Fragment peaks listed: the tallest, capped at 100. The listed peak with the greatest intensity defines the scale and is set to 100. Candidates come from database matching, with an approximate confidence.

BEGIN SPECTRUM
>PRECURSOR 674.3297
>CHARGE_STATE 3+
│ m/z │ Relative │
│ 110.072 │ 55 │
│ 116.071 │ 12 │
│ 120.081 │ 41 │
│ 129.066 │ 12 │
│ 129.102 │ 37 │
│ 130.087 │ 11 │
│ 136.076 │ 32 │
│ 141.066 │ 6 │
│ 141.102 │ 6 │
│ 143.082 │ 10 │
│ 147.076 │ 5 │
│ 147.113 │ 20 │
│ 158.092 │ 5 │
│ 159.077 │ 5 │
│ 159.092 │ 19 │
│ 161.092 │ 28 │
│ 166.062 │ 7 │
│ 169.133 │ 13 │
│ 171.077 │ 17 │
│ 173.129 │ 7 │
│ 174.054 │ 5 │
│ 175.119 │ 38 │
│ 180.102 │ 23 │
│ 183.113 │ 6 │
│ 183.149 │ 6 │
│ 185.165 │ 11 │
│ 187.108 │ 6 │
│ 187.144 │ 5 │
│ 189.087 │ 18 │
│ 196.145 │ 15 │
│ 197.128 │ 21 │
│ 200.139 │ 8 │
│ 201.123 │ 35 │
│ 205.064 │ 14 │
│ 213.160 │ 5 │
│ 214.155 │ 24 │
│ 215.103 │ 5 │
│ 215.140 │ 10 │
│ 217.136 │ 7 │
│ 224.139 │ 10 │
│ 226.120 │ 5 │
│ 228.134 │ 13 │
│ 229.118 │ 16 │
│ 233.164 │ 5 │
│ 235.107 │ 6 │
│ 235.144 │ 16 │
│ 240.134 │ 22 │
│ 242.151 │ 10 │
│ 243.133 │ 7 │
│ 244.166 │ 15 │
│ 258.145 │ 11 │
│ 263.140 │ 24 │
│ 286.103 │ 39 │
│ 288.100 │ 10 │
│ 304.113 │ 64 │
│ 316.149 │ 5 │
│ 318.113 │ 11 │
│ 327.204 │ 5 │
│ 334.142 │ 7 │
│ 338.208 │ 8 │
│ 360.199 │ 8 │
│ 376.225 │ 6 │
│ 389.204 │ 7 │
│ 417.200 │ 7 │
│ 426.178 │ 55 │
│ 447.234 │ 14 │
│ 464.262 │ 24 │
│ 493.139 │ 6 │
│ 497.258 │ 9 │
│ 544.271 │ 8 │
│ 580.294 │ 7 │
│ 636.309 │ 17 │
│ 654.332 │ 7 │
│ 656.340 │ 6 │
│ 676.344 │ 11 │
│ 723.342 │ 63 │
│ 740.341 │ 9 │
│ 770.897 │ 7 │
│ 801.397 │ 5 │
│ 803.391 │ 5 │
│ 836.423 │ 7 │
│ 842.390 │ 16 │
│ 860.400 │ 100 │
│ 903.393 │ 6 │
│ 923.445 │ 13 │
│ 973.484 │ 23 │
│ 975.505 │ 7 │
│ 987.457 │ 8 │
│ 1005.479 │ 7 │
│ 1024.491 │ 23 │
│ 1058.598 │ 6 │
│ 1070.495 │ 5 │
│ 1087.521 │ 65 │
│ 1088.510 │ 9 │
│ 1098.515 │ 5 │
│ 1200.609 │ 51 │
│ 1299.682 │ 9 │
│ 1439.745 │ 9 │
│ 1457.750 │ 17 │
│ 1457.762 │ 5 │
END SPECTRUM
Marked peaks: 110.072 [imm H] | 141.066 [internal GT-H2O] | 158.092 [y1-NH3+] | 159.077 [internal GT] | 159.092 [imm W] | 161.092 [a2+] | 171.077 [b2-H2O+] | 173.129 [internal TV-CO] | 175.119 [y1+] | 183.113 [internal TV-H2O] | 185.165 [internal VI-CO] | 189.087 [b2+] | 200.139 [internal IN-CO] | 201.123 [internal TV] | 205.064 [internal M[Oxidation]G] | 213.160 [internal VI] | 228.134 [internal IN] | 229.118 [internal DL] | 240.134 [internal GTV-H2O] | 258.145 [internal GTV] | 286.103 [b3-H2O+] | 304.113 [b3+] | 316.149 [internal SDL] | 327.204 [internal VIN] | 389.204 [a4+] | 417.200 [b4+] | 447.234 [y3-NH3+] | 464.262 [y3+] | 544.271 [y9++] | 636.309 [y5+] | 723.342 [y6+] | 842.390 [y7-H2O+] | 860.400 [y7+] | 973.484 [y8+] | 1070.495 [y9-NH3+] | 1087.521 [y9+] | 1200.609 [y10+] | 1299.682 [y11+] | 1439.745 [y13-H2O+] | 1457.750 [y13+]
Ranked matches:
1) TSDLM[Oxidation]GTVINIHSGDW[Trp->Kynurenin]VR	very likely, 90%
Chemical formula: C85H137N25O30S
Theoretical neutral mass: 2019.9684 Da
Mass error: -0.6 ppm
Measured neutral mass: 2019.967 Da
Order not fixed by the main ion series: T1-S2, G6-T7, G14-D15, W16-V17

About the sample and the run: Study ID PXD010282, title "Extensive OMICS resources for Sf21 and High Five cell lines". Species listed for the study: Spodoptera frugiperda and Trichoplusia ni. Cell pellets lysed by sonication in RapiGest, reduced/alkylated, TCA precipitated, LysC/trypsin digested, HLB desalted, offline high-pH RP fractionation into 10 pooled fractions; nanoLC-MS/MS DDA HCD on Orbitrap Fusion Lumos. Sample conditions: strain: Sf21; material: cells; extract: tryptic peptides, high pH reversed-phase prefractionated; method: MaxQuant Andromeda peak list, HCD FTMS. Peptides were generated by digestion with trypsin. Fragment peaks have been charge-reduced to 1+ wherever their charge could be determined.